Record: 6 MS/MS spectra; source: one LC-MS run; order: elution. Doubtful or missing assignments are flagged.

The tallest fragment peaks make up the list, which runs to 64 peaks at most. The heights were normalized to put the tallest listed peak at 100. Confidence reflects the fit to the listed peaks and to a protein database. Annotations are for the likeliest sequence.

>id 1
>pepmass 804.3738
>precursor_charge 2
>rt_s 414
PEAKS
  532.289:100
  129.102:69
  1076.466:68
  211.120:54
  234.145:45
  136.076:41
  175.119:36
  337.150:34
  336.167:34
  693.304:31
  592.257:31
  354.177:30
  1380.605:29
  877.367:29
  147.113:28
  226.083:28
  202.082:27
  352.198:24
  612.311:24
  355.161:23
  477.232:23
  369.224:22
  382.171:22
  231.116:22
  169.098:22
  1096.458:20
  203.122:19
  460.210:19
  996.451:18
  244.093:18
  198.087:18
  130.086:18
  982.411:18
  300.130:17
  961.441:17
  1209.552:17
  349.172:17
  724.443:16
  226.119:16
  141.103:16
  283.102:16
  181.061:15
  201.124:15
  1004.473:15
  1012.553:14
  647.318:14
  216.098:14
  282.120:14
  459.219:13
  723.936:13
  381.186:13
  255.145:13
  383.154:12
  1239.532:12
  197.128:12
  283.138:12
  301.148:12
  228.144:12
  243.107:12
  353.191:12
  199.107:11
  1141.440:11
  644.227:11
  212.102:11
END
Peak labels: 175.119: y1 +R | 369.224: y3 +PP | 532.289: y4 +Y | 647.318: y5 +D | 996.451: y8 +SFD | 1380.605: y12 | 228.144: b2 +AR | 612.311: b6 | 961.441: b9 +SFD | 1076.466: b10 +D | 1239.532: b11 +Y | 255.145: y2-NH3 | 352.198: y3-NH3 | 211.120: b2-NH3 | 136.076: immonium Y
Sequence: ARPATDSFDDYPPR - 0.90
Matched intensity: 33%

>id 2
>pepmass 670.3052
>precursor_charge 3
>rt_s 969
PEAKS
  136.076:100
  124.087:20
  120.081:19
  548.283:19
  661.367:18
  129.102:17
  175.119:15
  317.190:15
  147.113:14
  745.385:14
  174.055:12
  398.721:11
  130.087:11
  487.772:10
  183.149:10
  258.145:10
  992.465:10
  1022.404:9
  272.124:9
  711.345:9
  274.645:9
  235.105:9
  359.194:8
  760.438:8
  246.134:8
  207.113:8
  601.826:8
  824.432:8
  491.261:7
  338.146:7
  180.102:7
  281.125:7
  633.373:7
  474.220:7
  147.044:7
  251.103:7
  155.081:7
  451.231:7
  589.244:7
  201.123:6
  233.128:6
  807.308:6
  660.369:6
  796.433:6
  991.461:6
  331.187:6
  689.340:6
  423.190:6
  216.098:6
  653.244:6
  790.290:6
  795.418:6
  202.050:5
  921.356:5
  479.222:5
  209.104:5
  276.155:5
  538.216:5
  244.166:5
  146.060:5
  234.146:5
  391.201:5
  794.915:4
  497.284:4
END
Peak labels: no ion series assigned
Sequence: unknown

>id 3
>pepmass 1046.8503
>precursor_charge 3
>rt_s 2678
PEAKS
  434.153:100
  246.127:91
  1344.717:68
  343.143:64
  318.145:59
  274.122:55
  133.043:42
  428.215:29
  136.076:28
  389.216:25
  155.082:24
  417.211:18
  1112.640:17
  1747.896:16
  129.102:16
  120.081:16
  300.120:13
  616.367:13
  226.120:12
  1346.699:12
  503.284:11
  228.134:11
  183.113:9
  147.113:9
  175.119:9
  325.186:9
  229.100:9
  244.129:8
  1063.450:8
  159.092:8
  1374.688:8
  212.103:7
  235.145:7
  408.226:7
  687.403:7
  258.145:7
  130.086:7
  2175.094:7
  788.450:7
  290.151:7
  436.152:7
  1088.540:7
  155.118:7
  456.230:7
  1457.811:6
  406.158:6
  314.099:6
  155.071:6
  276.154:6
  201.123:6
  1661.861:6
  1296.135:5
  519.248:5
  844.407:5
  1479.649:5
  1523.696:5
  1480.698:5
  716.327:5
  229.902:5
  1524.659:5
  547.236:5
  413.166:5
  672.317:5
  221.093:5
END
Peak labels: no ion series assigned
Sequence: unassigned

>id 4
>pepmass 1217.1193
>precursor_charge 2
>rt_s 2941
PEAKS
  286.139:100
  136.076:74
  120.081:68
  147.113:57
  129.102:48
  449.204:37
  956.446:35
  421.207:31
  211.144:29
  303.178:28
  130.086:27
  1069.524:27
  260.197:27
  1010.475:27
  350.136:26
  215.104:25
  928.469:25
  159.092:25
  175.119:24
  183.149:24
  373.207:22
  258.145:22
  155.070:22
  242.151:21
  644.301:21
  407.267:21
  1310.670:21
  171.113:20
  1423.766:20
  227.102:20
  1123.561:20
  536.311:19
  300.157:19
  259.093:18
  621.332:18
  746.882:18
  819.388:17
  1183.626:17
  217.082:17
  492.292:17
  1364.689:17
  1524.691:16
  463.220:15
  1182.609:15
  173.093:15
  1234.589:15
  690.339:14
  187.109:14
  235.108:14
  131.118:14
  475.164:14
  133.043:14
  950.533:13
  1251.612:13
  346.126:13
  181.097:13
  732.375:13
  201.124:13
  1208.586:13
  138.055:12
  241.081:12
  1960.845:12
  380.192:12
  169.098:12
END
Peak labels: 147.113: y1 +K | 260.197: y2 +L | 407.267: y3 +F | 536.311: y4 +E | 1010.475: y8 | 1123.561: y9 +I | 1251.612: y10 +Q | 1364.689: y11 +L | 215.104: b2 +VD | 286.139: b3 +A | 449.204: b4 +Y | 690.339: b6 +IQ | 819.388: b7 +E | 956.446: b8 +H | 1069.524: b9 +L | 1182.609: b10 +L | 1310.670: b11 +Q | 1423.766: b12 +I | 129.102: y1-H2O | 130.086: y1-NH3 | 1234.589: y10-NH3 | 746.882: b13-H2O++ | 187.109: a2 | 258.145: a3 | 421.207: a4 | 1208.586: precursor-NH3++ | 201.124: IS internal | 217.082: SE internal | 235.108: AY internal | 241.081: EE-H2O internal | 242.151: IQ internal | 259.093: EE internal | 346.126: SEE internal | 350.136: DAY internal | 380.192: EHL internal | 463.220: DAYI internal | 475.164: SEEE internal | 492.292: HLLQ internal | 120.081: immonium F | 136.076: immonium Y
Sequence: VDAYIQEHLLQISEEEEFLK - 0.99
Matched intensity: 70%

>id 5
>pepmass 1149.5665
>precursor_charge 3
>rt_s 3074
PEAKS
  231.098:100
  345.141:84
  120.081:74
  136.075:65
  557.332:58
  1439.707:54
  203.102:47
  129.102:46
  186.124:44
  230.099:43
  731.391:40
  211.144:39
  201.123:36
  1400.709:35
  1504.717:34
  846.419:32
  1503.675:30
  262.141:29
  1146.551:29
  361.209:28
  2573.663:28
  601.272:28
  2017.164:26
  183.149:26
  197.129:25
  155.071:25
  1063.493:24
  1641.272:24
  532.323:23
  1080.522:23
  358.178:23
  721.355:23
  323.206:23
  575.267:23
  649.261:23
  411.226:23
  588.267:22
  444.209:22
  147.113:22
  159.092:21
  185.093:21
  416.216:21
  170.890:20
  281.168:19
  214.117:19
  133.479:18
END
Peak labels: 147.113: y1 +K | 262.141: y2 +D | 361.209: y3 +V | 557.332: y5 +PV | 731.391: y7 +SS | 846.419: y8 +D | 231.098: b2 +TE | 345.141: b3 +N | 444.209: b4 +V | 129.102: y1-H2O | 1439.707: y14-CH4SO | 203.102: a2 | 416.216: a4 | 183.149: PL-CO internal | 185.093: SP internal | 186.124: NV-CO internal | 197.129: PV internal | 211.144: PL internal | 214.117: NV internal | 358.178: PLM(ox) internal | 411.226: PVVD internal | 532.323: PLIHA internal | 120.081: immonium F | 136.075: immonium Y
Sequence: TENVFVDEPLIHATTYIPLM(ox)DNADSSPVVDK - 0.90
Matched intensity: 63%

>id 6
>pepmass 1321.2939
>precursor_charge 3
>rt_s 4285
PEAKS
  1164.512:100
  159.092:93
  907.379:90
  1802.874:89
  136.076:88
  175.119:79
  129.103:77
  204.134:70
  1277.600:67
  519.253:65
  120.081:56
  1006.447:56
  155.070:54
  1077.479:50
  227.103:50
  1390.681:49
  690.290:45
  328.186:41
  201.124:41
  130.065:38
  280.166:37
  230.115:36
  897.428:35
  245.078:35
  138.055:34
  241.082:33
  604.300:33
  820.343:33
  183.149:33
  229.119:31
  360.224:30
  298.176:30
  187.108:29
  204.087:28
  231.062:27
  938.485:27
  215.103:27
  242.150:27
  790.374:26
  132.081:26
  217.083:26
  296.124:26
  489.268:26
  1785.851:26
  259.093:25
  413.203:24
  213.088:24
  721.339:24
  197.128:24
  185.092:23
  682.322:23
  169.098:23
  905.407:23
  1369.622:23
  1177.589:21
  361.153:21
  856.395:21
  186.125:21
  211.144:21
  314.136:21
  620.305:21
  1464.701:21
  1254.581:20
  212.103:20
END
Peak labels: no ion series assigned
Sequence: no reliable match

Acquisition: The sample material stems from Homo sapiens. Sample conditions: strain: MDA-MB-468; material: cell lysate; extract: anti-Flag immunopurification, on-bead digest. The protein sample was treated with trypsin for digestion. Fragmentation was carried out by HCD, with Q Exactive Plus as the instrument.